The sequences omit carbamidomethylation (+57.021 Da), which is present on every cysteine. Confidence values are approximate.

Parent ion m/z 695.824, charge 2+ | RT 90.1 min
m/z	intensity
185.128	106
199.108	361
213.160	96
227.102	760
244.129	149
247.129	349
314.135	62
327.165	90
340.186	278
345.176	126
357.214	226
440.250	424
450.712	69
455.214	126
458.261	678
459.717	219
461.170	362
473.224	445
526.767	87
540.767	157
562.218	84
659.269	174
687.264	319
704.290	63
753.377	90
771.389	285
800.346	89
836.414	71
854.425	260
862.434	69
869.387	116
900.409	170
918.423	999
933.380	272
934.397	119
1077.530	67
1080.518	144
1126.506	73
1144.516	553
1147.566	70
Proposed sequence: KDITPTDM[Oxidation]PELD
Assignment confidence: confident
Runners-up: none
Modified residues: oxidation on M8
Formula: C58H95N13O24S
Calculated mass: 1389.6334 Da
Backbone bonds with an ion: 6 of 11
Observed mass: 1389.633 Da
Matched peaks: 918.423 (b(8)); 227.102 (b(2)-NH3); 458.261 (b(4)); 1144.516 (b(10)); 473.224 (y(4)); 440.250 (b(4)-H2O); 461.170 (internal PTDM[Oxidation]); 199.108 (internal TP); 247.129 (y(2)); 687.264 (internal PTDM[Oxidation]PE); 771.389 (b(7)); 340.186 (b(3)-NH3); 933.380 (y(8)); 854.425 (b(8)-CH4SO); 357.214 (b(3)); 459.717 (b(8)++); 900.409 (b(8)-H2O); 244.129 (b(2)); 1080.518 (b(10)-CH4SO); 455.214 (y(4)-H2O); 869.387 (y(8)-CH4SO); 753.377 (b(7)-H2O); 1126.506 (b(10)-H2O); 450.712 (b(8)-H2O++); 314.135 (internal PTD)

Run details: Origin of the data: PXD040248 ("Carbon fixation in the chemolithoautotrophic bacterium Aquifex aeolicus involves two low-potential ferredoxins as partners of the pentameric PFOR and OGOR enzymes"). Species sampled: Aquifex aeolicus. Experimental condition: strain: VF5; material: cells; medium: SME mineral medium with thiosulfate under H2/CO2; time: late exponential phase; extract: total protein extract (5% SDS), S-Trap digestion. For digestion, trypsin was used. Data were collected with HCD fragmentation on Q Exactive.